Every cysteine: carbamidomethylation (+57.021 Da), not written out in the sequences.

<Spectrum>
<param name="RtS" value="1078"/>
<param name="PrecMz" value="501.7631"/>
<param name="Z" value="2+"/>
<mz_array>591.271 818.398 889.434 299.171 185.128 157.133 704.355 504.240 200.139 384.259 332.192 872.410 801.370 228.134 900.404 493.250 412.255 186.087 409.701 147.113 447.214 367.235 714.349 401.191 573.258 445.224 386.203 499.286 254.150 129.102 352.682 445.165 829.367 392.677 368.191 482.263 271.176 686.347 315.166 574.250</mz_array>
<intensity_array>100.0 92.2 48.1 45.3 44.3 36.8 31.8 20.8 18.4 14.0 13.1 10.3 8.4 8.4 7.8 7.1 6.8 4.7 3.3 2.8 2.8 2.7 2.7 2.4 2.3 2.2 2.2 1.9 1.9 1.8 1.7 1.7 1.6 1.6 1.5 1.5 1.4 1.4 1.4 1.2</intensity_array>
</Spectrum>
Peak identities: 129.102 [y1-H2O], 147.113 [y1], 157.133 [a2], 185.128 [b2], 186.087 [AN internal], 200.139 [NI-CO internal], 228.134 [NI internal], 271.176 [a3], 299.171 [b3], 315.166 [y3-NH3], 332.192 [y3], 352.682 [y7^2+], 384.259 [a4], 386.203 [ANIS internal], 401.191 [y8-NH3^2+], 409.701 [y8^2+], 412.255 [b4], 445.224 [y9^2+], 447.214 [y4], 482.263 [b5-NH3], 493.250 [parent-NH3^2+], 499.286 [b5], 504.240 [y5], 573.258 [y6-H2O], 574.250 [y6-NH3], 591.271 [y6], 686.347 [y7-H2O], 704.355 [y7], 801.370 [y8-NH3], 818.398 [y8], 872.410 [y9-NH3], 889.434 [y9]
Rank 1: IANISGDGQK (very strong)
Molecular formula: C41H71N13O16
Precursor error: -2.5 ppm
Explained intensity: 96%
Measured neutral mass: 1001.512 Da

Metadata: Sample conditions: run type: standard. MS/MS fragmentation: HCD. Source: synthetic peptides.